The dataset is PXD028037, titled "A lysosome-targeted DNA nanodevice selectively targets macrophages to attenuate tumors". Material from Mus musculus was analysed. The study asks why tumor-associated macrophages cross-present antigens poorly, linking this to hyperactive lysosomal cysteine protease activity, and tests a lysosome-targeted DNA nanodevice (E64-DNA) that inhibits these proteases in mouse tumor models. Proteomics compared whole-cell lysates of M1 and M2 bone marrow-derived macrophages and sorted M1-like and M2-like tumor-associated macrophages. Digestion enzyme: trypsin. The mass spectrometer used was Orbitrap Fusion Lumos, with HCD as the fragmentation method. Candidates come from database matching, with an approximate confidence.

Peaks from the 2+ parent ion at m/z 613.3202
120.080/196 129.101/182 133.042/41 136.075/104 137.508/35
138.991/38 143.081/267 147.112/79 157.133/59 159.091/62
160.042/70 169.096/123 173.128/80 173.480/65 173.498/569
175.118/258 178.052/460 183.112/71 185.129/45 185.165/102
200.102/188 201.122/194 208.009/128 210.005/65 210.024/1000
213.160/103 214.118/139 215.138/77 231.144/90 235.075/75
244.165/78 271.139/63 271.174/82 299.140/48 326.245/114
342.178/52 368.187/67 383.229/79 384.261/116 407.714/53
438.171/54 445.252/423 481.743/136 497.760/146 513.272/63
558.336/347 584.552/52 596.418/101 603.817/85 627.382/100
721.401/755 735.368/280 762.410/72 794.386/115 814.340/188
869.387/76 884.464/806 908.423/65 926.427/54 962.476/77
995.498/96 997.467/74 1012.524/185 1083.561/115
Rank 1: AAAQYYLGNVR
Probability correct: 99%
Next best: none close
Modifications: none
Intensity explained: 35%
Bond coverage: 7 of 10
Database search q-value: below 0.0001
Taxon: Mus musculus
Residues whose order the peaks leave open: G8-V10
Labelled peaks:
y1 175.12
y4 445.25
y5 558.34
y6 721.40
y7 884.46
y8 1012.52
y9 1083.56
b2 143.08
b3 214.12
b4 342.18
y8-NH3 995.50
internal-AAQ 271.14
immonium Y 136.08